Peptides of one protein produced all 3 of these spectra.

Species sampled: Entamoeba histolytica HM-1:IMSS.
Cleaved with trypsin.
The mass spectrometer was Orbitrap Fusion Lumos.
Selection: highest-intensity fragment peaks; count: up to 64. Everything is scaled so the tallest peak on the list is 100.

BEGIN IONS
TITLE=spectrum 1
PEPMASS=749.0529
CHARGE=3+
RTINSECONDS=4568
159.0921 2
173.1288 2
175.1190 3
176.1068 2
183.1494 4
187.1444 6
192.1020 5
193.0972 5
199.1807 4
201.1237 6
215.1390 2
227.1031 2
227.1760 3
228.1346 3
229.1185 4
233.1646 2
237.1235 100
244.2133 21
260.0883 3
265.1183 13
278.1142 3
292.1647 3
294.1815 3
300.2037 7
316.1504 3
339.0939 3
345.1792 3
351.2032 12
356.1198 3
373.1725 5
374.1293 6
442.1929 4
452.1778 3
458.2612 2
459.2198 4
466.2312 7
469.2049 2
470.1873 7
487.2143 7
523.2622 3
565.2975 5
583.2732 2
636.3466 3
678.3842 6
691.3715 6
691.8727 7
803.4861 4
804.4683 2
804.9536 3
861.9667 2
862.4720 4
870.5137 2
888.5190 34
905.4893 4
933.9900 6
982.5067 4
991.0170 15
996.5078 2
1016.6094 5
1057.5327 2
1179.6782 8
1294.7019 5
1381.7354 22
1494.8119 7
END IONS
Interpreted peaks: y_2 = 294.1815; y_3 = 351.2032; y_3²⁺ = 176.1068; y_4 = 466.2312; y_5 = 565.2975; y_6 = 678.3842; y_8 = 888.5190; y_9 = 1016.6094; y_10 = 1179.6782; y_11 = 1294.7019; y_12 = 1381.7354; y_12²⁺ = 691.3715; y_13 = 1494.8119; y_15²⁺ = 861.9667; y_16²⁺ = 905.4893; y_17²⁺ = 933.9900; y_18²⁺ = 991.0170; b_2 = 265.1183; y_8-H2O = 870.5137; y_18-NH3²⁺ = 982.5067; a_2 = 237.1235; internal-IS-CO = 173.1288; internal-LI-CO = 199.1807; internal-IS = 201.1237; internal-LI = 227.1760; internal-DL = 229.1185; internal-GSD = 260.0883; internal-YN = 278.1142; internal-YK = 292.1647; internal-SDL = 316.1504; internal-GSDL = 373.1725; internal-NGSD = 374.1293; y_12²⁺ M+1 = 691.8727; y_15²⁺ M+1 = 862.4720
Best match: TYNGSDLISDYKPILVDGFK
Reliability: near certain, 99%

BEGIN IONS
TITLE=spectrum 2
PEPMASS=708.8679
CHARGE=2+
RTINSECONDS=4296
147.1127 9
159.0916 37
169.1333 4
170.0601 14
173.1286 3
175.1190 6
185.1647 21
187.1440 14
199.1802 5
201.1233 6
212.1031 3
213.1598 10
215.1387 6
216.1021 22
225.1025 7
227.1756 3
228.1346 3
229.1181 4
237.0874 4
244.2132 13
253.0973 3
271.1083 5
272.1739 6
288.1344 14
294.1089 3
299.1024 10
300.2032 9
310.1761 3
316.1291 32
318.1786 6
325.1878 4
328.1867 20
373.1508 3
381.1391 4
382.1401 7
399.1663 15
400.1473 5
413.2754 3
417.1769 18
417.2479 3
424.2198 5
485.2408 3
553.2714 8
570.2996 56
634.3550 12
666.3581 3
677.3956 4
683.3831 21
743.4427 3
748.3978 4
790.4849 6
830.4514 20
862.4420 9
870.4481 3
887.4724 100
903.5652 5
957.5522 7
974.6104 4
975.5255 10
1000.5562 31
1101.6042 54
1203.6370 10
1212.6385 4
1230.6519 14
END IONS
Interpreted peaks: y_1 = 175.1190; y_2 = 272.1739; y_5 = 570.2996; y_6 = 683.3831; y_7 = 830.4514; y_8 = 887.4724; y_9 = 1000.5562; y_10 = 1101.6042; y_11 = 1230.6519; b_2 = 316.1291; b_3 = 417.1769; y_5-NH3 = 553.2714; y_6-NH3 = 666.3581; y_8-NH3 = 870.4481; y_11-H2O = 1212.6385; b_3-H2O = 399.1663; a_2 = 288.1344; internal-TI-CO = 187.1440; internal-PN = 212.1031; internal-TI = 215.1387; internal-IGF = 318.1786; internal-LPN = 325.1878; imm(W) = 159.0916
Best match: WETIGFLPNSPR
Reliability: near certain, 99%
Probably co-isolated: IVDILNNPLNYK, charge 2, m/z 708.40; its peaks: y_1 = 147.1127; b_2 = 213.1598; y_2 = 310.1761; b_3 = 328.1867; y_3 = 424.2198; y_5 = 634.3550; y_6 = 748.3978; y_7 = 862.4420; y_8 = 975.5255; y_10 = 1203.6370

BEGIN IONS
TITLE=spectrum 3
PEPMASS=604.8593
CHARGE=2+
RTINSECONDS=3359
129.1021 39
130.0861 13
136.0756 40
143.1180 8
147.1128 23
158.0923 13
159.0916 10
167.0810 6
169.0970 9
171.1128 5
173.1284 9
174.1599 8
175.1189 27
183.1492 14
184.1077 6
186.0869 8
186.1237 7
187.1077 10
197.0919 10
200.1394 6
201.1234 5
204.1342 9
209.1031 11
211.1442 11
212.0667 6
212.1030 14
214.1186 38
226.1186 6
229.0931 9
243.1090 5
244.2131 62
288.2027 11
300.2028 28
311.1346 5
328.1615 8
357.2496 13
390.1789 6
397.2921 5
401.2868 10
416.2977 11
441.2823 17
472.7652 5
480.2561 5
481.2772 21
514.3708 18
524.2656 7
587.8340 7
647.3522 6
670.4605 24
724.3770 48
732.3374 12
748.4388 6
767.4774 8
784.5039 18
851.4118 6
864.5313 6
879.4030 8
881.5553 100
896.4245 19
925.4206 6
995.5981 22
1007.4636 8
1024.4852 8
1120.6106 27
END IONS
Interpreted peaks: y_1 = 175.1189; y_2 = 288.2027; y_3 = 401.2868; y_4 = 514.3708; y_6 = 670.4605; y_7 = 784.5039; y_8 = 881.5553; y_8²⁺ = 441.2823; y_9 = 995.5981; b_2 = 214.1186; b_3 = 328.1615; y_1-NH3 = 158.0923; y_7-NH3 = 767.4774; y_8-NH3 = 864.5313; b_2-NH3 = 197.0919; b_3-NH3 = 311.1346; a_2 = 186.1237; internal-PNGVI = 481.2772
Best match: VNNPNGVILLR
Reliability: near certain, 99%

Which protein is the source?
Serine/threonine-protein phosphatase (EHI_069970, C4MA62).

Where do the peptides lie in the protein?
VNNPNGVILLR (130-140), WETIGFLPNSPR (246-257), TYNGSDLISDYKPILVDGFK (335-354).

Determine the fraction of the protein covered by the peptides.
They account for 43 of the protein's 532 residues (8%).